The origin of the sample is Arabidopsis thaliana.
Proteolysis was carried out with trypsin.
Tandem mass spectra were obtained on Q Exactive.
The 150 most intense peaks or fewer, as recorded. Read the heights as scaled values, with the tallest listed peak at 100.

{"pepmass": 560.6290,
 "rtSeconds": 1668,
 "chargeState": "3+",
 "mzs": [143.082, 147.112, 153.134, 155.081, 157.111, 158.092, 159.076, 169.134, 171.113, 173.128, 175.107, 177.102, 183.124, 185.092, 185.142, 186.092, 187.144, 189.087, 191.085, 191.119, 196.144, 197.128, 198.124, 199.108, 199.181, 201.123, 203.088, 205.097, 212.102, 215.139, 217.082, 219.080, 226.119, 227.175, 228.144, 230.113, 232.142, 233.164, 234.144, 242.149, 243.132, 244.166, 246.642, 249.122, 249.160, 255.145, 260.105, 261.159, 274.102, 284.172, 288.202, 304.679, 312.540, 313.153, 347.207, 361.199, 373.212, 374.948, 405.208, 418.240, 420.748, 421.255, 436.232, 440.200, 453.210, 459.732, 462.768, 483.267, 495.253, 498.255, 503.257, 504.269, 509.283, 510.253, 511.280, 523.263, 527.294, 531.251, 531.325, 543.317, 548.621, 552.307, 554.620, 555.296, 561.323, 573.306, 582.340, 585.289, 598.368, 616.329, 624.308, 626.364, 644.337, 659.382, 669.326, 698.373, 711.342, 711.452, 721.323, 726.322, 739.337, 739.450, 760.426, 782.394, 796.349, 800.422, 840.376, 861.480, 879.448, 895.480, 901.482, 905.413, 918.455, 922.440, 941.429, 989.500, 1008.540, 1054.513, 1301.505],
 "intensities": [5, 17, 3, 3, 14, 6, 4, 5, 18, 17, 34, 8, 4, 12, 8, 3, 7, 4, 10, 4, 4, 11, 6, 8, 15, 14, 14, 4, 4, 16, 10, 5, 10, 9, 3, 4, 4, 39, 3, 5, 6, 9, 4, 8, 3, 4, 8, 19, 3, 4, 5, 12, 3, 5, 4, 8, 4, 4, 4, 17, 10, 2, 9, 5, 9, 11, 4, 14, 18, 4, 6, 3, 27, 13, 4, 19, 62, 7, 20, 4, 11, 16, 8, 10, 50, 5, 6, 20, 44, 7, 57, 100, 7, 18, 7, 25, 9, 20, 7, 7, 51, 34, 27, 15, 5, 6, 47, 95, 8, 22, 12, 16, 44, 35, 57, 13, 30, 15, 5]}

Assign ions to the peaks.
m/z 436.232: y3
m/z 523.263: y4
m/z 624.308: y5
m/z 739.337: y6
m/z 840.376: y7
m/z 941.429: y8
m/z 1054.513: y9
m/z 228.144: b2
m/z 527.294: b5
m/z 626.364: b6
m/z 739.450: b7
m/z 420.748: b8^2+
m/z 158.092: y1-NH3
m/z 721.323: y6-H2O
m/z 669.326: y12-H2O^2+
m/z 509.283: b5-H2O
m/z 255.145: b5-H2O^2+
m/z 304.679: b6-H2O^2+
m/z 462.768: b9-NH3^2+
m/z 598.368: a6
m/z 711.452: a7
m/z 554.620: parent-H2O^3+

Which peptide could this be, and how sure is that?
RAPTTVLTTDTSNFR (0.99)

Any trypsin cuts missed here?
Yes: after R1 (1 in all).

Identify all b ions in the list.
b2, b5, b6, b7 and b8.

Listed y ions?
y3, y4, y5, y6, y7, y8 and y9.